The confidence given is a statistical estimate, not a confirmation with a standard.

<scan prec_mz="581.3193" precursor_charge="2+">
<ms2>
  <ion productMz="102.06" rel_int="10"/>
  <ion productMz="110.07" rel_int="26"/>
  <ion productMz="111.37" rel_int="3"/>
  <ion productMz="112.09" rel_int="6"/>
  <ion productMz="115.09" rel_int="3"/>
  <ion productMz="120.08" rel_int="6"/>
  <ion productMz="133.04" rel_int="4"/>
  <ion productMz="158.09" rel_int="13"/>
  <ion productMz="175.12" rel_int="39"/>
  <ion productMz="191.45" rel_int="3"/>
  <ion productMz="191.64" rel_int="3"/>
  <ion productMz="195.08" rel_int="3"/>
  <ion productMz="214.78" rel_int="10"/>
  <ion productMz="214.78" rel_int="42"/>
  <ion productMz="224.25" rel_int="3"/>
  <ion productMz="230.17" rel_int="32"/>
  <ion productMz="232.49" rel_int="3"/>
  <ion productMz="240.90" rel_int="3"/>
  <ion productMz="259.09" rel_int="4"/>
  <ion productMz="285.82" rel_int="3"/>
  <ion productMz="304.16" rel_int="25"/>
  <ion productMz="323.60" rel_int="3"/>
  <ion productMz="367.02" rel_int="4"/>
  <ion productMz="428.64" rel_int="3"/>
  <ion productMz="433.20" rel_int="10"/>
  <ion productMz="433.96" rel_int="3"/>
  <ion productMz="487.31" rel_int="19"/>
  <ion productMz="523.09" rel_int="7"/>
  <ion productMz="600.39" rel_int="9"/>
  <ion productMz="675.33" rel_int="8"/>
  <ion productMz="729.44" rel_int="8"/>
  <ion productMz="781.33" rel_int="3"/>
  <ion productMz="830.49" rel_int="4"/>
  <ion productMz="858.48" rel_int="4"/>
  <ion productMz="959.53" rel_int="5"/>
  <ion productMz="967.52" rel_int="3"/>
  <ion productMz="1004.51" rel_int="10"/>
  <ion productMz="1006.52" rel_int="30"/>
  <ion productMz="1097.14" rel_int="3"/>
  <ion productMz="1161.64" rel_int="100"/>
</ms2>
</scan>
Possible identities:
- K(+229.16)ELEEER, low
- (+229.16)-KELEEER, very low
Neutral mass: 1160.624 Da
Peak assignments under the best match:
175.12,y1
304.16,y2
433.20,y3
675.33,y5
487.31,b2
600.39,b3
729.44,b4
858.48,b5
158.09,y1-NH3
830.49,a5
1161.64,precursor
102.06,Imm-E
112.09,Imm-R-NH3
230.17,intact tag

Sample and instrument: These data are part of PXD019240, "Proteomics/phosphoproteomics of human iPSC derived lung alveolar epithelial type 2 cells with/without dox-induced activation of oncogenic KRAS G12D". The sample material stems from Homo sapiens. Experimental condition: strain: iPSC line with NKX2-1 GFP and SFTPC tdTomato reporters; material: iPSC-derived alveolar epithelial type 2 cells; genotype: doxycycline-inducible KRAS G12D in AAVS1; extract: whole proteome; tmt mix: doxycycline vs vehicle. Enzymatic digestion was performed using trypsin. Spectra were acquired on Q Exactive HF-X. The software merged each recognised isotope cluster into one peak at charge 1.